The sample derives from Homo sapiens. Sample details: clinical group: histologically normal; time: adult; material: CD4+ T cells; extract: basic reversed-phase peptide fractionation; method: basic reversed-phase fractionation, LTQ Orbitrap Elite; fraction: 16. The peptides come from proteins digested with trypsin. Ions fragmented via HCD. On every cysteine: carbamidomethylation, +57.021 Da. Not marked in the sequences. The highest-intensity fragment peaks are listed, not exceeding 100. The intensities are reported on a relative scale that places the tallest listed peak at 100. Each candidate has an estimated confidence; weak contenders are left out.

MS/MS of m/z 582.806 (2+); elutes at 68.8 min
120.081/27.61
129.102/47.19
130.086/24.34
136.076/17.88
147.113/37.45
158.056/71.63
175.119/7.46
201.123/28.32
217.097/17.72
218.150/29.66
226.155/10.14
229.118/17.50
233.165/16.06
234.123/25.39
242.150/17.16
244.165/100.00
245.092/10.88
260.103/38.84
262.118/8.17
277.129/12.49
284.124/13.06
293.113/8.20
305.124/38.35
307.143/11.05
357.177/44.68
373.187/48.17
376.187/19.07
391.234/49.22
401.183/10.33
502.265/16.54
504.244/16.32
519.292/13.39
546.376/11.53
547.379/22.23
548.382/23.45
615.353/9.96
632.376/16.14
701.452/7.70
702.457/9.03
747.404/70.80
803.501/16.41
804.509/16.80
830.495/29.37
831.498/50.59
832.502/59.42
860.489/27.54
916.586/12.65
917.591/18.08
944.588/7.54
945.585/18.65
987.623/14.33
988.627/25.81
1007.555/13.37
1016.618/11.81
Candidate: [Carbamyl]-NFIDIQFPK, probability 99%
PTMs: carbamylation on the N-terminus | Elemental formula: C55H81N13O15 | Theoretical neutral mass: 1163.5975 Da | Share of listed intensity explained: 58% | Bond coverage: 8 of 8 | Protein match: GRB2-related adapter protein 2 (GRAP2, O75791)
Peak identities:
y1 +K: 147.113
y2 +P: 244.165
y3 +F: 391.234
y4 +Q: 519.292
y5 +I: 632.376
y6 +D: 747.404
y7 +I: 860.489
y8 +F: 1007.555
b1 +[Carbamyl]-N: 158.056
b2 +F: 305.124
y1-H2O: 129.102
y1-NH3: 130.086
y2-H2O: 226.155
y4-NH3: 502.265
y5-NH3: 615.353
b3-NH3: 401.183
a2: 277.129
int. ID-CO: 201.123
int. ID: 229.118
int. IQ: 242.150
int. DIQ: 357.177
int. QFP: 373.187
int. FID: 376.187
int. DIQF: 504.244
imm. F: 120.081